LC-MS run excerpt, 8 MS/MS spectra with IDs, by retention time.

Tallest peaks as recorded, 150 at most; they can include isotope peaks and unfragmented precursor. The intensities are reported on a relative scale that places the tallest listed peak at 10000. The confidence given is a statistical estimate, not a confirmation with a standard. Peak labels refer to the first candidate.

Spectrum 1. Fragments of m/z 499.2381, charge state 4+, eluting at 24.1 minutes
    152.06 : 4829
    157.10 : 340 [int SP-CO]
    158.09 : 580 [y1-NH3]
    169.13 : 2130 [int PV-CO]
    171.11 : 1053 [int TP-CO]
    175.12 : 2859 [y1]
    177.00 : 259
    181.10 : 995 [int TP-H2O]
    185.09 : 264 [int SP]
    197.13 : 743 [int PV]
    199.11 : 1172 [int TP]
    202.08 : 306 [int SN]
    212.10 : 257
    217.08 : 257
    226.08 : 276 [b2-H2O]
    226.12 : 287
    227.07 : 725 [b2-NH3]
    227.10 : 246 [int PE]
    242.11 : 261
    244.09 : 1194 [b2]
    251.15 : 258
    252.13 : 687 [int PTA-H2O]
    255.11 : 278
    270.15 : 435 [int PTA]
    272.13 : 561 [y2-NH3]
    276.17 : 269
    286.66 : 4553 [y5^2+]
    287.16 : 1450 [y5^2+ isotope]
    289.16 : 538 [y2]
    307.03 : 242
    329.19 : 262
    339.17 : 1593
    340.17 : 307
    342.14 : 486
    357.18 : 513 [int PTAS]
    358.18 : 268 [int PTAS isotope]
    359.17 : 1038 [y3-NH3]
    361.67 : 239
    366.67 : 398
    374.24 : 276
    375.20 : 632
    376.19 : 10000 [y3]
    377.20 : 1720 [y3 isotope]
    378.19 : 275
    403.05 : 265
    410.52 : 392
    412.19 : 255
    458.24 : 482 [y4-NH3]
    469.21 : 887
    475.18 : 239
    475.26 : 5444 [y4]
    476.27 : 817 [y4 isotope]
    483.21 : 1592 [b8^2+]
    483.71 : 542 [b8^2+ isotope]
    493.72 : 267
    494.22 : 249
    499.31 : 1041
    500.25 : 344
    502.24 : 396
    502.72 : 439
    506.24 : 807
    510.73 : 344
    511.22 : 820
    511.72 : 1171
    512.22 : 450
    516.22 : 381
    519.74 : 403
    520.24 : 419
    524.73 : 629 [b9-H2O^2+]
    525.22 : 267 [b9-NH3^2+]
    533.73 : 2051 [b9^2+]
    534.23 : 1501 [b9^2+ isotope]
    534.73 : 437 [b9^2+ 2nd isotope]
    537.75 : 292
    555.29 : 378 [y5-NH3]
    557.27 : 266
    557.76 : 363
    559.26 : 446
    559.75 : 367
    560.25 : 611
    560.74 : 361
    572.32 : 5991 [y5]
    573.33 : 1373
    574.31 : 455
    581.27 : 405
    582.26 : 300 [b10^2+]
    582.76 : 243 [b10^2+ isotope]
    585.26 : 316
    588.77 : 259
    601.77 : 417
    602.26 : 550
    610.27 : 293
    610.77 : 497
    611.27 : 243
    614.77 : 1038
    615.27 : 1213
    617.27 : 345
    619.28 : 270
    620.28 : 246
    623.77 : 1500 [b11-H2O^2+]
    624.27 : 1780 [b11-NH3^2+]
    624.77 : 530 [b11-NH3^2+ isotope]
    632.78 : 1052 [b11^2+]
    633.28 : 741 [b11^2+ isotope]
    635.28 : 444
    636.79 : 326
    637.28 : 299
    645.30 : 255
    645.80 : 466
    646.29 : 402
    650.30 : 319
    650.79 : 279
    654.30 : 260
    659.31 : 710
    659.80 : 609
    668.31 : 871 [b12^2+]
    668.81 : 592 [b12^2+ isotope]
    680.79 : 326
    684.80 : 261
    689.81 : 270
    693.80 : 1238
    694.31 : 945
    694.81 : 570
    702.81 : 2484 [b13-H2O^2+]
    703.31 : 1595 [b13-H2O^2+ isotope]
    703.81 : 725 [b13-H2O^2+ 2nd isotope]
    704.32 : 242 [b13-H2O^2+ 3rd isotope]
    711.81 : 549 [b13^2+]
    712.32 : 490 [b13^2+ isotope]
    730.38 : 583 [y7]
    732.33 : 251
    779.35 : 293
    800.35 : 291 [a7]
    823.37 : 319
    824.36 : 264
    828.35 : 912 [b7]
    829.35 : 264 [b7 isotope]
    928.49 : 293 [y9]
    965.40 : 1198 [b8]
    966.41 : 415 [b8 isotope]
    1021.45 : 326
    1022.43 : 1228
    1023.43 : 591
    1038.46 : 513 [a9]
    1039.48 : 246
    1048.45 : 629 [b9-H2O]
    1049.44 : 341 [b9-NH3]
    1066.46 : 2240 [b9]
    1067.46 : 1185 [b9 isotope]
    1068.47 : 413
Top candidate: DQSDRPEHTPTASPVSNR 99%

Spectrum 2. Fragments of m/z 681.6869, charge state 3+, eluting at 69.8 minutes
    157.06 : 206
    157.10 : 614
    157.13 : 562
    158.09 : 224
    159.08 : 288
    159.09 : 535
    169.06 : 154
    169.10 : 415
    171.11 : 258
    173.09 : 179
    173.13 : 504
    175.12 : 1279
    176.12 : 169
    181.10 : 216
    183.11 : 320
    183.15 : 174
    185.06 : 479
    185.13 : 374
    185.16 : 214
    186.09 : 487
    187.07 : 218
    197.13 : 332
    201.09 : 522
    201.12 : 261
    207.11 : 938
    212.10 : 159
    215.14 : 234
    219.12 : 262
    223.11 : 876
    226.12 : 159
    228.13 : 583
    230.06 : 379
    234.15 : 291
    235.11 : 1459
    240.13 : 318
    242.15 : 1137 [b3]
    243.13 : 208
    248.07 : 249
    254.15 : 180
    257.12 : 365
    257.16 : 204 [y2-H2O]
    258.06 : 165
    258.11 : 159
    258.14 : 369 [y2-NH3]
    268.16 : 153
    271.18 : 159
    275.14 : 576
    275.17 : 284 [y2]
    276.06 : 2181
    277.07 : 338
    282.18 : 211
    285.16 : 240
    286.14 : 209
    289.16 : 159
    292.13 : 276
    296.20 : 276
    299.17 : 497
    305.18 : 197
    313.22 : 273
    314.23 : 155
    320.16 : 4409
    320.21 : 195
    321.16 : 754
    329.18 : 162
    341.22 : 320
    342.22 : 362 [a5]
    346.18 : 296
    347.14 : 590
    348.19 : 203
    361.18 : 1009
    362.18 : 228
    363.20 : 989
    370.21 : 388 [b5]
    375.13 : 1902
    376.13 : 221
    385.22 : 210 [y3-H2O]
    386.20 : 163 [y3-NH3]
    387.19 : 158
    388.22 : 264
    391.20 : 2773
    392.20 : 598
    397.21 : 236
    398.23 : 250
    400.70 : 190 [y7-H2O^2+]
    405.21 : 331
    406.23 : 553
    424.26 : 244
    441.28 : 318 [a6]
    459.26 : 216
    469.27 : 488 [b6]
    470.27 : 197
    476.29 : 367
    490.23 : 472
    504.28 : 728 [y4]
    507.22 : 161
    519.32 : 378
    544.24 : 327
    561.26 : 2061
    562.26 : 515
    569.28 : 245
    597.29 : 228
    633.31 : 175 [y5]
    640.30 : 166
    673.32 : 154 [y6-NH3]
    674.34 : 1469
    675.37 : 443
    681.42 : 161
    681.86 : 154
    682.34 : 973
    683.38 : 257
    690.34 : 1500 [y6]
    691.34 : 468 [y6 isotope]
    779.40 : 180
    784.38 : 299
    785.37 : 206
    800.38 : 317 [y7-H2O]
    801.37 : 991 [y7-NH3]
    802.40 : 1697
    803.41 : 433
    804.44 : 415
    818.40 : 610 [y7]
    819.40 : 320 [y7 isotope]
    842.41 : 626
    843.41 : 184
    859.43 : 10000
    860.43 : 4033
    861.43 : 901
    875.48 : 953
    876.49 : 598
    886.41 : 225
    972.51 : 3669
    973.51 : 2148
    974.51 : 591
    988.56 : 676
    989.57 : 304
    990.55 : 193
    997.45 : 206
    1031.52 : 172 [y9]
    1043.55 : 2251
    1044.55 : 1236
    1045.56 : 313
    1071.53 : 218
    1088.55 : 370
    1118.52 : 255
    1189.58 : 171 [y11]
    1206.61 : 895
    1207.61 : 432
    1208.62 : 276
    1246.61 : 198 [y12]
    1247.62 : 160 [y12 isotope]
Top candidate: GALAGVLGSAGTGNVQGETQQK 90%

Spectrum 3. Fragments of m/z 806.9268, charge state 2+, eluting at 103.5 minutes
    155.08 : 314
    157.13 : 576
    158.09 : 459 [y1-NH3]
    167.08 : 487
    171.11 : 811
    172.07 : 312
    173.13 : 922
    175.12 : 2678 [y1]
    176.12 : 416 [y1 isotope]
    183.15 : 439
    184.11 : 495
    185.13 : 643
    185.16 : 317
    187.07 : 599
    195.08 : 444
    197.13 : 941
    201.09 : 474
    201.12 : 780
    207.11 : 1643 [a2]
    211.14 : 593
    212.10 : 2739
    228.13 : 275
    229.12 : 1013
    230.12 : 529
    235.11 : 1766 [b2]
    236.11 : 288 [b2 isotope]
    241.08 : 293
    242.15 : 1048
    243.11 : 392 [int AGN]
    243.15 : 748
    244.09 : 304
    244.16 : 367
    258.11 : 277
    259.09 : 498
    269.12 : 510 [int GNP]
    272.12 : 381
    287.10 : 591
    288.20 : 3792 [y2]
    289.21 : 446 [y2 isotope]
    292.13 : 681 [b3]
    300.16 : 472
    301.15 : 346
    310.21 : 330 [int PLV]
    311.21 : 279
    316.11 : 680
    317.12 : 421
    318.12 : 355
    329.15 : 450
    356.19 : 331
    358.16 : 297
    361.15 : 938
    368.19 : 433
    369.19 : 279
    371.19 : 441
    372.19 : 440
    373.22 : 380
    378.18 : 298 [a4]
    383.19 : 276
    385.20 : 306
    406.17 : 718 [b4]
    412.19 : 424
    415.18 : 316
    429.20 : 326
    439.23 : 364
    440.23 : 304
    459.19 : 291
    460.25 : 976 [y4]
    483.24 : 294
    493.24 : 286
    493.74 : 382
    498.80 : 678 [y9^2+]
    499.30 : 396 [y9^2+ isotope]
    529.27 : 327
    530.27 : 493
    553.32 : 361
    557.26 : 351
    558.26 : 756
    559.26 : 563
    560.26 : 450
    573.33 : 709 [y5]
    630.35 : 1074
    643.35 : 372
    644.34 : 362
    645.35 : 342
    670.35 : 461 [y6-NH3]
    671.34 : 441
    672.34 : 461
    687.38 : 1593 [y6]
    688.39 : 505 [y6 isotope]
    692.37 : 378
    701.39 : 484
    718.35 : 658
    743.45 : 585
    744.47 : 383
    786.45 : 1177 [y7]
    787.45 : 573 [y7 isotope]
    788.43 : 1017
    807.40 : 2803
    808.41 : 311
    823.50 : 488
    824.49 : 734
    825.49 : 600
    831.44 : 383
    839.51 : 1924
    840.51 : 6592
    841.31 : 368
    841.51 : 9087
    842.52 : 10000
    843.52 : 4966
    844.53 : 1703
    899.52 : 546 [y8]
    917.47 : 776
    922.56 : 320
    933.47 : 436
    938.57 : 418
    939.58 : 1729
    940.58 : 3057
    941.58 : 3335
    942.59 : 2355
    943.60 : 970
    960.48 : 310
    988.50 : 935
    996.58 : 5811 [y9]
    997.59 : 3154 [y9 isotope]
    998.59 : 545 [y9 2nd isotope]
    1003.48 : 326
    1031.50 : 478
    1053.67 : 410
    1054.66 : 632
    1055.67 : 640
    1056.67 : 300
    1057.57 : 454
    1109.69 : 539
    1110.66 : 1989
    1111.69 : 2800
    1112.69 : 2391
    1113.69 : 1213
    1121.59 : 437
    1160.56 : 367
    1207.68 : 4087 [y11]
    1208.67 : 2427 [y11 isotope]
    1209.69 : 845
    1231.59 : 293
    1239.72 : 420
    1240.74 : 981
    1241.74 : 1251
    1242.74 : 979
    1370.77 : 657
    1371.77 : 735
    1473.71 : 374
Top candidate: YAGNPNPLVNLGDLR 99%

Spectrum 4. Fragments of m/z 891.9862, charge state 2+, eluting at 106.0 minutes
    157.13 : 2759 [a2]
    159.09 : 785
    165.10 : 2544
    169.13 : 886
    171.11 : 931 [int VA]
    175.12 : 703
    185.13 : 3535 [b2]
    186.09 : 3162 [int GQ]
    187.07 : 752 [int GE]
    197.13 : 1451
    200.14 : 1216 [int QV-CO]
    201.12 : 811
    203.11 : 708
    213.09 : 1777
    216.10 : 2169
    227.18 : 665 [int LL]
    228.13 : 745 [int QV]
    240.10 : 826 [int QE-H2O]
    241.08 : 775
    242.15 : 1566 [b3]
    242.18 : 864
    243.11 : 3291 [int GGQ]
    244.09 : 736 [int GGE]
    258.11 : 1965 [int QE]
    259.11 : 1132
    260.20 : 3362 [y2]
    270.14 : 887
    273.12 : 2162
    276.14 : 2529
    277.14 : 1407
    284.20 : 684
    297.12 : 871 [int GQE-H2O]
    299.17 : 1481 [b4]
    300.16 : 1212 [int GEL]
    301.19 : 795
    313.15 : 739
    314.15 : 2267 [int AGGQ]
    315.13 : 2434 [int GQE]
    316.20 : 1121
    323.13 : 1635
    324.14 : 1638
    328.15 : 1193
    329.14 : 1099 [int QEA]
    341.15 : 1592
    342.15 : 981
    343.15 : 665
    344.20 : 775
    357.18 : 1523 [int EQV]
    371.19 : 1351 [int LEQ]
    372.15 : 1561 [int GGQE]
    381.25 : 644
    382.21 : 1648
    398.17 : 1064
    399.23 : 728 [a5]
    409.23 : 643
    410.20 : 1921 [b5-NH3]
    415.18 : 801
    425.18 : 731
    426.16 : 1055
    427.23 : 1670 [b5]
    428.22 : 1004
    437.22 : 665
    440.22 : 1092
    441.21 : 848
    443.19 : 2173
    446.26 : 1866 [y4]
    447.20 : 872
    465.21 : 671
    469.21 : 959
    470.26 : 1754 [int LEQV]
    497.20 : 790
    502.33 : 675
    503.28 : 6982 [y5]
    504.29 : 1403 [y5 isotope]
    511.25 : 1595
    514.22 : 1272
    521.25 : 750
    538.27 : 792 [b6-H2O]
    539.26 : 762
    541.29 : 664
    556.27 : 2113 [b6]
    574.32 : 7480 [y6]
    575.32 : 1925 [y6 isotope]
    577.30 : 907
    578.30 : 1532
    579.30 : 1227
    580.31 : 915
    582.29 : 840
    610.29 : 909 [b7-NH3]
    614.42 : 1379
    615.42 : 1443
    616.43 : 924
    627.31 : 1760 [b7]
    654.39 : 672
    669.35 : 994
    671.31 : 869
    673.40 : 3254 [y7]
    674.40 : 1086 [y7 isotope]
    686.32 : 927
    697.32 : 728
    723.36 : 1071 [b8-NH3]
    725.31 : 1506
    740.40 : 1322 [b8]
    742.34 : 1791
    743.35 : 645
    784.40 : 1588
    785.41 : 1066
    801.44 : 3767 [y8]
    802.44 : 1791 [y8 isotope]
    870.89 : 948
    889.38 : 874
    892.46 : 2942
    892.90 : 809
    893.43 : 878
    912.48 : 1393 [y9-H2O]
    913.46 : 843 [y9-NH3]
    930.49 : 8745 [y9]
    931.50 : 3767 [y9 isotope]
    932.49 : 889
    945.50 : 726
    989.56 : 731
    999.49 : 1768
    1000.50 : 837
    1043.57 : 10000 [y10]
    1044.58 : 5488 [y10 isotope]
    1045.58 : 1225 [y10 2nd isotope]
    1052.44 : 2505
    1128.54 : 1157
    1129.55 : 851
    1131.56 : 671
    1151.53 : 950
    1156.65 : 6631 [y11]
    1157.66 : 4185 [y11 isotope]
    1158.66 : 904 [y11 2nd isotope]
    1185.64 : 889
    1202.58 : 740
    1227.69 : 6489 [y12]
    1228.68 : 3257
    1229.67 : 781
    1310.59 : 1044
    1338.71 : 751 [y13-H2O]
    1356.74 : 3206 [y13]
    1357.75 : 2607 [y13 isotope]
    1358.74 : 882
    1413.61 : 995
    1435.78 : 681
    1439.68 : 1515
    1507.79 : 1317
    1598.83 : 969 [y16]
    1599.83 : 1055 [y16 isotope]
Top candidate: LAGGQEALLEQVAGGELK 99%

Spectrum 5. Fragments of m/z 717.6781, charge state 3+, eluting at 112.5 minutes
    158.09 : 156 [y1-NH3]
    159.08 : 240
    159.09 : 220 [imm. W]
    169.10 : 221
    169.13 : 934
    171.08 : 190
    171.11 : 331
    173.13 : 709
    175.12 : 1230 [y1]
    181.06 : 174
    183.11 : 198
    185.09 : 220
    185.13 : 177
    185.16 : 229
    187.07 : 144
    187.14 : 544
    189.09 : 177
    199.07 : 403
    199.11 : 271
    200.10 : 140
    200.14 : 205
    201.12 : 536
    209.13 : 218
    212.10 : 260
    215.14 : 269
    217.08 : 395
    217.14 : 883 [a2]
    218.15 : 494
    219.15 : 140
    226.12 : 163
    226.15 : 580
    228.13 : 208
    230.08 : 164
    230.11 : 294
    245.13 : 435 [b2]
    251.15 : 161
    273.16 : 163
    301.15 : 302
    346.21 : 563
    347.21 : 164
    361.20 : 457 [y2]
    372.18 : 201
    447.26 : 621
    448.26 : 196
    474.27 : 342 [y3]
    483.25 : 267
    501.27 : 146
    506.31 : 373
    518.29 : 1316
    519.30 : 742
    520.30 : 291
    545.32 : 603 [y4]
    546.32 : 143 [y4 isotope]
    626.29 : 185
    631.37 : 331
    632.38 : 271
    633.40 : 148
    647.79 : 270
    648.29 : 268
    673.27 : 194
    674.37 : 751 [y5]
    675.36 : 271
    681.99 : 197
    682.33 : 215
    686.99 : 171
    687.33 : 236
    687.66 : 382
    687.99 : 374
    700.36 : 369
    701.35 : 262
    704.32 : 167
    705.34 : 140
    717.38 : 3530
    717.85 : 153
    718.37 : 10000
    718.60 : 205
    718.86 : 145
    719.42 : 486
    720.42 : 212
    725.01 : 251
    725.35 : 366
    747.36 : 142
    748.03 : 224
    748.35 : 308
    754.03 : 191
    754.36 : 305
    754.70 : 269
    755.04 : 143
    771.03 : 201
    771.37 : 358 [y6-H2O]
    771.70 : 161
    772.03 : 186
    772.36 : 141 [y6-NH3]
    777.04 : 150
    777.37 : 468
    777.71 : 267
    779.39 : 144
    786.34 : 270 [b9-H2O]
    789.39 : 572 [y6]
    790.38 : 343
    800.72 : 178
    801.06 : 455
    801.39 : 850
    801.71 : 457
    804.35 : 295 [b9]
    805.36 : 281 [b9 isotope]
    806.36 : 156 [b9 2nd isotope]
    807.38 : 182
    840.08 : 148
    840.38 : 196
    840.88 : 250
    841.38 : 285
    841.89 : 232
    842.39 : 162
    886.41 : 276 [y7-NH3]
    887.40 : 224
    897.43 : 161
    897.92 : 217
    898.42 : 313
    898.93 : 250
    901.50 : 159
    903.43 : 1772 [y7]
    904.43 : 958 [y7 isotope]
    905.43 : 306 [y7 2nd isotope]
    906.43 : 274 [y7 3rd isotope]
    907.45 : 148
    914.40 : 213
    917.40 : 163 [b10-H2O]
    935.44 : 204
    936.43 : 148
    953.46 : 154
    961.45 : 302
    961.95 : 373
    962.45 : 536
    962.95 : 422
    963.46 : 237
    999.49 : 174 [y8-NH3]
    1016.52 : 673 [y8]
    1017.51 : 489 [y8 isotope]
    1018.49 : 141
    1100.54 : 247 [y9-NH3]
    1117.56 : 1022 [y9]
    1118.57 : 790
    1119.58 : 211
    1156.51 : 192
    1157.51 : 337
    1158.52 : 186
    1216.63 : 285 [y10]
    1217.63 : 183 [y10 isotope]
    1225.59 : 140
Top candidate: IMTTGGEGGMVTLNDEALWR 99%
Probably mixed in: KPTPSDESQADHLSDALQHLSSAVESESIATGAAK [z=5] - y2 218.15, b2 226.15, y5 447.26, y6 518.29, y7 631.37, b8 842.39, b11 1156.51

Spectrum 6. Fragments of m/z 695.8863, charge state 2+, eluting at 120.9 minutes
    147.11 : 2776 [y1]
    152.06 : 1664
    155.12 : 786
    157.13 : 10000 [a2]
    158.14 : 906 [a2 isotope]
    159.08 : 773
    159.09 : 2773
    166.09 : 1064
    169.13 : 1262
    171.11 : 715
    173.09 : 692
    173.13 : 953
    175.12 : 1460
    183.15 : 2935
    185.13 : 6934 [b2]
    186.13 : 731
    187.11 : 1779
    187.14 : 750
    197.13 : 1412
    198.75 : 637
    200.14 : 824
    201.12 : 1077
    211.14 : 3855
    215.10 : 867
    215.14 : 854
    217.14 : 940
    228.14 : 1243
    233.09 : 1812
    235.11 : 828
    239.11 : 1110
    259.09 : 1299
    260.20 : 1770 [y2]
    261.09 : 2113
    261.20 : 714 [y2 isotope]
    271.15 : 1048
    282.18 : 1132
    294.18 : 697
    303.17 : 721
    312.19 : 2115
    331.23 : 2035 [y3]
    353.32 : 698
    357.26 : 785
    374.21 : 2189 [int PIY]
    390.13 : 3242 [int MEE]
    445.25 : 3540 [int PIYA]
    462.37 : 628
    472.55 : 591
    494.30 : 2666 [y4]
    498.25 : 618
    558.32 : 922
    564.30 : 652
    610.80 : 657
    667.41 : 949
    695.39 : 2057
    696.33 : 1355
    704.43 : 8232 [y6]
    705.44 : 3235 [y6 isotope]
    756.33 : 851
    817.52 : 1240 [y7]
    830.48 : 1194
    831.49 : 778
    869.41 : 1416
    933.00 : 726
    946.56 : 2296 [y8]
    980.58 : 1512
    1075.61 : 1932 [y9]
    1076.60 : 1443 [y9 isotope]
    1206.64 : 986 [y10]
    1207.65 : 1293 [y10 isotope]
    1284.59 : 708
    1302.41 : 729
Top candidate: ALMEEIPIYALK 99%

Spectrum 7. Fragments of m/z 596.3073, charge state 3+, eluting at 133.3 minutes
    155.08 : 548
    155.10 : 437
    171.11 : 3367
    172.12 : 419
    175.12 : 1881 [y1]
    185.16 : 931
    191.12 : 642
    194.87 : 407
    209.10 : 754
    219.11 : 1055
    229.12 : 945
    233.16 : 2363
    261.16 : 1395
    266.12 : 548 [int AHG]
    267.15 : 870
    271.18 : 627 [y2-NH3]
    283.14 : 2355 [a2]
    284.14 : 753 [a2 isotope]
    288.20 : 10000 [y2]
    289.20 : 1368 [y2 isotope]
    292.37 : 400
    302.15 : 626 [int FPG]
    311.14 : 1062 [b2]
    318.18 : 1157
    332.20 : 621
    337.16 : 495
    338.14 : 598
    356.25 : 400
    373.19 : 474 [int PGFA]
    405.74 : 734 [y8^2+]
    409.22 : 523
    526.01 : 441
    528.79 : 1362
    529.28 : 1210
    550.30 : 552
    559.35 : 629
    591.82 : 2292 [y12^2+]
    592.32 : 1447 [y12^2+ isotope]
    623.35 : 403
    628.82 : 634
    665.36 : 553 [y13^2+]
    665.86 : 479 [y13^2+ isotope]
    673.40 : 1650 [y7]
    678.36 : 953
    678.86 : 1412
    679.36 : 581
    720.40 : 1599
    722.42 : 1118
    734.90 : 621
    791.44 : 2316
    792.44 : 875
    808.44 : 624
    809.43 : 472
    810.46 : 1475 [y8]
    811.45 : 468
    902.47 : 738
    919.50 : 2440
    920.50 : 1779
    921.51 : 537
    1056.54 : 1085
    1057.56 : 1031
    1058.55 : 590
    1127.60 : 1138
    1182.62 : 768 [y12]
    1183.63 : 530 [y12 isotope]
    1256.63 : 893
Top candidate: YFFFPGFAHGTGGLLR 90%
Probably mixed in: VAFLVEAHQAGIFDIR [z=3] - b2 171.11, b3 318.18, y4 550.30, y6 720.40, y7 791.44, y8 919.50, y10 1127.60, y11 1256.63

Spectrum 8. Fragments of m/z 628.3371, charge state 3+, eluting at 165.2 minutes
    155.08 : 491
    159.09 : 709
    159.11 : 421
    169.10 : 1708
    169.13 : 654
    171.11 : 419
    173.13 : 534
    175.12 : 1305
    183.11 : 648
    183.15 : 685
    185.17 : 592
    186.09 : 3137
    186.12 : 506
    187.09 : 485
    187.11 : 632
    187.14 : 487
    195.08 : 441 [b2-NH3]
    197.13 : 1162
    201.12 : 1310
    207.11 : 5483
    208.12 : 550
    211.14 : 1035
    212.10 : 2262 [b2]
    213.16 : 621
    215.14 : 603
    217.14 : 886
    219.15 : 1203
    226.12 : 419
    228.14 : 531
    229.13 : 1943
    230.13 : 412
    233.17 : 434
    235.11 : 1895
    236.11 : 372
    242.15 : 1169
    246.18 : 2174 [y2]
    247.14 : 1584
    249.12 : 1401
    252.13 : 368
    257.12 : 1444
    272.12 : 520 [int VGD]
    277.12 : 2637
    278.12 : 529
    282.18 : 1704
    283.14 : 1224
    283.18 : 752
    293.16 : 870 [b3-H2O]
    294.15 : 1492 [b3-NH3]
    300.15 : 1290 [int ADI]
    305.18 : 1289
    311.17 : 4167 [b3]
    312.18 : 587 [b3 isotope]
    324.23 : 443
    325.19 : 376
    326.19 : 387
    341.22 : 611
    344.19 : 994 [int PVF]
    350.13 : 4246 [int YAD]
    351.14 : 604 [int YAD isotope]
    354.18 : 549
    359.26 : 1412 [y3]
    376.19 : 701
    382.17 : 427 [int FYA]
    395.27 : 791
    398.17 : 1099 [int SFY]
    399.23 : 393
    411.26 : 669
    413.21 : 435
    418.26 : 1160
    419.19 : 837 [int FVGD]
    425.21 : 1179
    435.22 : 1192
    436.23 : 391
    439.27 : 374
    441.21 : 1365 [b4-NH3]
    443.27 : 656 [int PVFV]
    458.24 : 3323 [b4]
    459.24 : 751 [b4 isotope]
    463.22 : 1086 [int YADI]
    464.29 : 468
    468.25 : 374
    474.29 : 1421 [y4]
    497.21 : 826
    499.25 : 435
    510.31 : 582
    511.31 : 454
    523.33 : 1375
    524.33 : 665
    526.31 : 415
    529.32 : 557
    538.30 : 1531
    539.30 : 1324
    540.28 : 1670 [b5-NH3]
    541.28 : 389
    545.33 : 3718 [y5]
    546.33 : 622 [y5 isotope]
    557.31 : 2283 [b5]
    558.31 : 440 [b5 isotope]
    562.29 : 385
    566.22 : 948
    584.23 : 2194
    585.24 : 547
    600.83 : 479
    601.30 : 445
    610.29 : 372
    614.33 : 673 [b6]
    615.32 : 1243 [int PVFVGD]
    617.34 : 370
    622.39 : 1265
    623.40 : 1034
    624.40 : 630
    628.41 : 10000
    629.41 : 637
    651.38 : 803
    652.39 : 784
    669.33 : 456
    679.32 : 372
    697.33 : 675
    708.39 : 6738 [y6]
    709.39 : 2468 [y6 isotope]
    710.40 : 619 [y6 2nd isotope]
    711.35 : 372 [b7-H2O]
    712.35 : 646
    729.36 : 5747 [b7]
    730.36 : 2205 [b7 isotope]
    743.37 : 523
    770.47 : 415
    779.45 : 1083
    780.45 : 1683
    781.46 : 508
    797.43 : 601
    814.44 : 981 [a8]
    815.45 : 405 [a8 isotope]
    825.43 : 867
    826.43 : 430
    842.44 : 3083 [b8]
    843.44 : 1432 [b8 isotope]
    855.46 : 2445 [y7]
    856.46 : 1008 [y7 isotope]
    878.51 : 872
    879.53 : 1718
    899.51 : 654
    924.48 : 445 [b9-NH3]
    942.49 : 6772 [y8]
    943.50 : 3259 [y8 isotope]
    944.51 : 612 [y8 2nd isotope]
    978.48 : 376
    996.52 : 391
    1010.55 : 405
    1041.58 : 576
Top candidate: NPVFVGDLVSFYADIVK 99%

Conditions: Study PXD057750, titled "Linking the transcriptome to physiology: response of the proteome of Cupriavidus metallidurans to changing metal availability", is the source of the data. Material from Cupriavidus metallidurans CH34 was analysed. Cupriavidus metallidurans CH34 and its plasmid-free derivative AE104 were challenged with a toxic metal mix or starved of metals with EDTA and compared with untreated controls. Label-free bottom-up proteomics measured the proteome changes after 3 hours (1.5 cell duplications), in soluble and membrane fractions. Sample details: medium: Tris-buffered mineral salt medium with sodium gluconate. Digest: trypsin. MS2 spectra: HCD, acquired on Orbitrap Exploris 480.